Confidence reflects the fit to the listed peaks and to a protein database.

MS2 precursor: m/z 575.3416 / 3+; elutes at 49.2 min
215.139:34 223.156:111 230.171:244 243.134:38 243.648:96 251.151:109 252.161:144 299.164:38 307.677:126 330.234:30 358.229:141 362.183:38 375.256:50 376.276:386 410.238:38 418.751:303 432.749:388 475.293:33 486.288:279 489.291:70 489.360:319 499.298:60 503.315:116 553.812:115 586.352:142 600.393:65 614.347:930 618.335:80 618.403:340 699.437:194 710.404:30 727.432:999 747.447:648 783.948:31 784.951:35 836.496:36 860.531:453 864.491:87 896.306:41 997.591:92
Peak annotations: 376.276 = y1 +K[+229.1629] | 489.360 = y2 +L | 618.403 = y3 +E | 747.447 = y4 +E | 860.531 = y5 +L | 997.591 = y6 +H | 499.298 = y6^2+ | 358.229 = b1 +[+229.1629]-Q | 486.288 = b2 +Q | 614.347 = b3 +Q | 727.432 = b4 +L | 864.491 = b5 +H | 432.749 = b5^2+ | 489.291 = b6^2+ +L | 553.812 = b7^2+ +E | 618.335 = b8^2+ +E | 600.393 = y3-18 | 710.404 = b4-17 | 330.234 = a1 | 586.352 = a3 | 699.437 = a4 | 836.496 = a5 | 215.139 = internal LE-28 | 223.156 = internal LH-28 | 243.134 = internal LE | 251.151 = internal LH | 230.171 = tag ion
Top candidate: [+229.1629]-QQQLHLEELK[+229.1629] (prob. 99%)
Modifications: a TMT 6/10/11-plex tag on the N-terminus and a TMT 6/10/11-plex tag on K10; Monoisotopic mass: 1723.0034 Da; Matched intensity: 85%; Cleavages seen: 9 of 9; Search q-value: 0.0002; Residues the ladder does not order: none

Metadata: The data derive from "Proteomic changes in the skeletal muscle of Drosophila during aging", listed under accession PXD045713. Species sampled: Drosophila melanogaster. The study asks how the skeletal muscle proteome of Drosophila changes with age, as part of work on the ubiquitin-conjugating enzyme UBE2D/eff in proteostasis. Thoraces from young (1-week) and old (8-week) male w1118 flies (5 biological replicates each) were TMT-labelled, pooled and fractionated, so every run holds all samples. Conditions of this sample: run type: fraction series; strain: w1118; material: thorax (skeletal muscle), male; mixed conditions: age 1 week and 8 weeks; fraction: 14. The digesting enzyme was trypsin. Mass spectrometer: Orbitrap Fusion. Fragmentation method: HCD.